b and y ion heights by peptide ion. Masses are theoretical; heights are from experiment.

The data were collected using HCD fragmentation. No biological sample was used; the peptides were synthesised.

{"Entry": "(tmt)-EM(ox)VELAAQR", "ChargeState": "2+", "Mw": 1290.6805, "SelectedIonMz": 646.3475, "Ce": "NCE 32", "mz": [175.119, 303.178, 359.213, 374.215, 445.252, 506.248, 558.336, 687.378, 734.359, 786.447, 847.443, 918.480, 933.482, 989.518, 1117.576], "intensity": [100, 6, 65, 12, 21, 15, 69, 35, 53, 37, 38, 49, 15, 37, 15], "label": ["y1+", "y2+", "b1+", "y3+", "y4+", "b2+", "y5+", "y6+", "b4+", "y7+", "b5+", "b6+", "y8+", "b7+", "b8+"]}

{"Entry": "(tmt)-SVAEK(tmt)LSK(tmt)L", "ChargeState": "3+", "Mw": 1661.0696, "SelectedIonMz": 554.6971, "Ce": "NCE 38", "mz": [132.102, 317.202, 416.271, 487.308, 489.360, 523.871, 543.850, 576.392, 587.366, 588.392, 616.350, 623.910, 673.445, 689.476, 1046.734], "intensity": [1, 86, 47, 100, 24, 88, 50, 74, 25, 28, 43, 73, 59, 42, 2], "label": ["y1+", "b1+", "b2+", "b3+", "y2+", "y5++", "b6++", "y3+", "b7++", "y6++", "b4+", "y7++", "y8++", "y4+", "y5+"]}

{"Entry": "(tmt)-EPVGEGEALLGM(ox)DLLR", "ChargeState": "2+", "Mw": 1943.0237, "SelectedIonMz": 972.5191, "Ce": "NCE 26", "mz": [175.119, 359.213, 401.287, 555.334, 720.371, 741.398, 793.416, 927.462, 1017.576, 1203.640, 1585.825], "intensity": [12, 100, 29, 12, 6, 18, 24, 12, 6, 6, 18], "label": ["y1+", "b1+", "y3+", "b3+", "y6+", "b5+", "y15++", "b7+", "y9+", "y11+", "y15+"]}

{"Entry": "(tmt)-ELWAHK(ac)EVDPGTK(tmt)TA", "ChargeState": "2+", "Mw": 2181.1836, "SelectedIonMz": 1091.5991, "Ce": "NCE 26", "mz": [359.213, 472.297, 658.376, 729.413, 803.482, 866.472, 912.496, 918.509, 996.551, 1017.578, 1036.578, 1047.075, 1146.620, 1165.620, 1264.689, 1316.726, 1379.716, 1453.785, 1524.822], "intensity": [5, 7, 10, 10, 100, 7, 3, 7, 4, 4, 6, 3, 4, 5, 6, 4, 40, 4, 4], "label": ["b1+", "b2+", "b3+", "b4+", "y6+", "b5+", "y14++", "y7+", "b13++", "y8+", "b6+", "b14++", "y9+", "b7+", "b8+", "y10+", "b9+", "y11+", "y12+"]}

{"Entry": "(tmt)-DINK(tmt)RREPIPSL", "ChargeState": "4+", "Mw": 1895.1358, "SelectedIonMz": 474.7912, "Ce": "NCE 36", "mz": [132.102, 219.134, 316.187, 345.197, 362.566, 414.600, 429.271, 457.614, 458.281, 465.295, 480.295, 484.288, 489.965, 517.989, 526.324, 527.659, 560.010, 589.021], "intensity": [47, 21, 79, 85, 6, 74, 2, 28, 13, 13, 45, 70, 47, 100, 4, 83, 13, 30], "label": ["y1+", "y2+", "y3+", "b1+", "b5+++", "b6+++", "y4+", "b7+++", "b2+", "b4++", "y10+++", "y8++", "b8+++", "y11+++", "y5+", "b9+++", "b10+++", "b11+++"]}

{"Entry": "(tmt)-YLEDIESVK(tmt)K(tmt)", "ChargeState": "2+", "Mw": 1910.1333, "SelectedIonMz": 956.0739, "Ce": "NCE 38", "mz": [376.276, 393.234, 506.318, 524.842, 581.384, 635.360, 733.534, 750.387, 759.961, 768.440, 832.602, 863.471, 919.634, 992.514, 1048.677, 1079.546, 1161.761, 1178.614, 1276.788, 1405.830, 1518.914], "intensity": [75, 85, 37, 7, 25, 26, 42, 100, 10, 12, 13, 17, 35, 22, 19, 16, 29, 6, 17, 17, 11], "label": ["y1+", "b1+", "b2+", "y5++", "y6++", "b3+", "y2+", "b4+", "y9++", "b9++", "y3+", "b5+", "y4+", "b6+", "y5+", "b7+", "y6+", "b8+", "y7+", "y8+", "y9+"]}

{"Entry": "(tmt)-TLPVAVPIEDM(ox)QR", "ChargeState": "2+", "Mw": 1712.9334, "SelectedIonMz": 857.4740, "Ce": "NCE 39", "mz": [175.119, 303.178, 331.218, 444.302, 450.213, 502.247, 541.355, 565.240, 640.423, 711.460, 810.529, 904.419, 1264.735, 1270.646], "intensity": [26, 12, 100, 62, 5, 2, 5, 1, 29, 45, 19, 2, 1, 2], "label": ["y1+", "y2+", "b1+", "b2+", "y3+", "y8++", "b3+", "y4+", "b4+", "b5+", "b6+", "y7+", "b10+", "y11+"]}

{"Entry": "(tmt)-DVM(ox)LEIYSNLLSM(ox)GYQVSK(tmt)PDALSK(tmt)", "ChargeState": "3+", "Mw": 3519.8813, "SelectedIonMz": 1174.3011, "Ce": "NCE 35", "mz": [345.197, 376.276, 444.266, 463.308, 576.392, 591.301, 608.887, 647.429, 652.403, 701.937, 704.385, 762.456, 765.966, 833.428, 847.498, 859.509, 876.009, 946.512, 949.526, 993.043, 1049.585, 1106.127, 1109.575, 1196.607, 1206.664, 1216.767, 1288.196, 1303.799, 1310.650, 1402.867, 1423.734, 1536.818, 1751.010], "intensity": [25, 22, 18, 23, 9, 13, 11, 46, 20, 13, 10, 4, 8, 36, 5, 100, 17, 32, 3, 10, 4, 2, 13, 7, 3, 7, 3, 29, 9, 11, 10, 5, 3], "label": ["b1+", "y1+", "b2+", "y2+", "y3+", "b3+", "y7++", "y4+", "y8++", "y9++", "b4+", "y5+", "y10++", "b5+", "y11++", "y6+", "y12++", "b6+", "y13++", "y14++", "y15++", "y16++", "b7+", "b8+", "y18++", "y7+", "y19++", "y8+", "b9+", "y9+", "b10+", "b11+", "y12+"]}

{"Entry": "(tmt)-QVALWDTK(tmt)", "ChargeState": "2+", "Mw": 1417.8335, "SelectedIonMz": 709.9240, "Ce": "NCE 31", "mz": [358.229, 376.276, 457.297, 477.323, 528.334, 592.350, 641.418, 778.430, 827.498, 891.514, 942.525, 962.551, 1043.572, 1061.619], "intensity": [50, 16, 41, 100, 39, 24, 46, 38, 14, 23, 63, 39, 5, 31], "label": ["b1+", "y1+", "b2+", "y2+", "b3+", "y3+", "b4+", "y4+", "b5+", "y5+", "b6+", "y6+", "b7+", "y7+"]}